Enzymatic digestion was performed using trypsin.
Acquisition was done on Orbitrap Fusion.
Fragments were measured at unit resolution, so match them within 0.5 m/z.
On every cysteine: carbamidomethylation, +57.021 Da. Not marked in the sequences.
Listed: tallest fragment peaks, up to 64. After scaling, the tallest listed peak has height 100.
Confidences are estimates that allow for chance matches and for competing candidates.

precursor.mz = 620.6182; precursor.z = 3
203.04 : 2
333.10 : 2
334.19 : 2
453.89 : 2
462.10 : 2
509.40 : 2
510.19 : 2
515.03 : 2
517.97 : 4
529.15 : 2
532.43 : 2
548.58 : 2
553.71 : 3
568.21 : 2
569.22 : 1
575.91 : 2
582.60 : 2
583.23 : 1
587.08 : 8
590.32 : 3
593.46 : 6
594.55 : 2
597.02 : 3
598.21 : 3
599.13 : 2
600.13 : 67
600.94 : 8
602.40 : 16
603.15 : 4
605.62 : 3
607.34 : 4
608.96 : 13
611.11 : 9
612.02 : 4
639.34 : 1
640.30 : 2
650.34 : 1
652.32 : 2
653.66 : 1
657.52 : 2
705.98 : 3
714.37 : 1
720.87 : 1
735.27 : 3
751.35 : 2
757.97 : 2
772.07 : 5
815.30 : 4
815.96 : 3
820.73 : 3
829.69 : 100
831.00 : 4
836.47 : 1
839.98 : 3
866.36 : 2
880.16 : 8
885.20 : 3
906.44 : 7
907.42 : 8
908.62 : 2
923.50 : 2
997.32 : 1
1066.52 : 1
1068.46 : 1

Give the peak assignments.
829.69: y15++, 880.16: y16++, 587.08: y16+++, 906.44: y9-NH3, 772.07: y14++, 605.62: y12++, 203.04: b2

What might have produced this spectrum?
TTDDW[Dioxidation]NTAAEALHSPAK
Conf.: highly likely, 85%
Close rivals: another sequence or form (less likely, 15%)